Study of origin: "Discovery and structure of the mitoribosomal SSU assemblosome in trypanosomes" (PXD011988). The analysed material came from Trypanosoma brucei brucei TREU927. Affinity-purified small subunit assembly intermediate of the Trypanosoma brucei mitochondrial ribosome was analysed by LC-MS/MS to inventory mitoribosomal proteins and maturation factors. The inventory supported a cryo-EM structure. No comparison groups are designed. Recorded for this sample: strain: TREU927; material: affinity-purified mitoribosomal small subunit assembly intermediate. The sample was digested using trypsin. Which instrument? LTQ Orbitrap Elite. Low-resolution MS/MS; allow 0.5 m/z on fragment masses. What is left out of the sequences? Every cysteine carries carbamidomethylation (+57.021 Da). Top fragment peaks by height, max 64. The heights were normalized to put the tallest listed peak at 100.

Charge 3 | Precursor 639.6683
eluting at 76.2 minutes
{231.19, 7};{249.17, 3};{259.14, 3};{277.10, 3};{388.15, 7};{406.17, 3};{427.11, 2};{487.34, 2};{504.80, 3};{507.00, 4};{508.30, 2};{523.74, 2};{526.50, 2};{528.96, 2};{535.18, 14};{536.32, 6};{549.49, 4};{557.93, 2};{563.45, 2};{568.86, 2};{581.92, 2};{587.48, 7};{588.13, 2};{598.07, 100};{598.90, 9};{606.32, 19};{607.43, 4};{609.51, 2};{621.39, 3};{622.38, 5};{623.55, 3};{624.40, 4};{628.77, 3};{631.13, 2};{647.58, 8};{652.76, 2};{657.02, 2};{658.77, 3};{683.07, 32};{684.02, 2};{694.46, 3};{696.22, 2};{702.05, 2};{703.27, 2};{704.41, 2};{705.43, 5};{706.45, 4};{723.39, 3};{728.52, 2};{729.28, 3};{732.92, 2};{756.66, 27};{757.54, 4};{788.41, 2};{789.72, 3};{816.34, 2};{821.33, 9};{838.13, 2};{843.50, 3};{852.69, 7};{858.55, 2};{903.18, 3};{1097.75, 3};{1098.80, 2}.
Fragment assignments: 427.11 y3 +HDR, 788.41 y6 +TLF, 1097.75 y9 +PIV, 549.49 y9 2+, 598.07 y10 2+ +P, 647.58 y11 2+ +V, 683.07 y12 2+ +A, 756.66 y13 2+ +F, 821.33 y14 2+ +E, 277.10 b2 +EF, 406.17 b3 +E, 624.40 b5 +FA, 723.39 b6 +V, 259.14 b2-H2O, 388.15 b3-H2O, 535.18 b4-H2O, 606.32 b5-H2O, 249.17 a2, 536.32 b4-H2O isotope, 607.43 b5-H2O isotope, 1098.80 y9 isotope
Top hit: EFEFAVPPIVTLFHDR 0.99
Modified residues: none; Molecular formula: C92H133N21O24; Monoisotopic mass: 1915.9832 Da; Error: -0.1 ppm; Bonds covered: 8 of 15; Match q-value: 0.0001; Protein's organism: Trypanosoma brucei; Residues whose order the peaks leave open: E1-F2, P8-V10, T11-F13, H14-R16